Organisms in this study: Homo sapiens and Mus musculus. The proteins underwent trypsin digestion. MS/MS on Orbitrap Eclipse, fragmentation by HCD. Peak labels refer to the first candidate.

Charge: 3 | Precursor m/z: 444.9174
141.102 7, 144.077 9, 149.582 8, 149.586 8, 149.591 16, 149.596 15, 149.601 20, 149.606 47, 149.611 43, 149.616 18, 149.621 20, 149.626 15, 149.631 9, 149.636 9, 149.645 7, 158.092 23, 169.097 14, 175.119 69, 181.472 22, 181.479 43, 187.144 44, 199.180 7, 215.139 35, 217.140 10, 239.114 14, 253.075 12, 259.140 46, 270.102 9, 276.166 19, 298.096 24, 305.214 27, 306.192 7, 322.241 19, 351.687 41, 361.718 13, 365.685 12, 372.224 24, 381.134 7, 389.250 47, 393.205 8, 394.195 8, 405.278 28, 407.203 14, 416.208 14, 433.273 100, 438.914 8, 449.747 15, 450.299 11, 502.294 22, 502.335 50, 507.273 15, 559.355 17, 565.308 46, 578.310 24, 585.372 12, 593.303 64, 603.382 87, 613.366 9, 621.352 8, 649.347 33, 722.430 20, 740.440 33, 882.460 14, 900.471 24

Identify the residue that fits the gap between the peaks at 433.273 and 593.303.
The difference is 160.030, which corresponds to cysteine (C) with carbamidomethylation, residue mass 160.031.

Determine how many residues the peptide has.
8 residues in total.

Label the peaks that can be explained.
175.119 = y1 +R, 276.166 = y2 +T, 389.250 = y3 +L, 502.335 = y4 +I, 603.382 = y5 +T, 740.440 = y6 +H, 900.471 = y7 +C[Carbamidomethyl], 433.273 = b1 +[TMTpro]-Q, 593.303 = b2 +C[Carbamidomethyl], 365.685 = b3²⁺ +H, 416.208 = b4²⁺ +T, 158.092 = y1-NH3, 259.140 = y2-NH3, 372.224 = y3-NH3, 585.372 = y5-H2O, 722.430 = y6-H2O, 361.718 = y6-H2O²⁺, 882.460 = y7-H2O, 407.203 = b4-H2O²⁺, 405.278 = a1, 565.308 = a2, 438.914 = parent-H2O³⁺, 187.144 = TI-CO internal, 215.139 = TI internal, 239.114 = HT internal, 270.102 = C[Carbamidomethyl]H-CO internal, 298.096 = C[Carbamidomethyl]H internal, 305.214 = tag ion

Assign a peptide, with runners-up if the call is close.
* [TMTpro]-QC[Carbamidomethyl]HTILTR, 99%

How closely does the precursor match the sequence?
Since the calculated m/z is 444.9174, the error works out to -0.1 ppm.

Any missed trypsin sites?
No missed cleavages.

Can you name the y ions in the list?
y1, y2, y3, y4, y5, y6 and y7.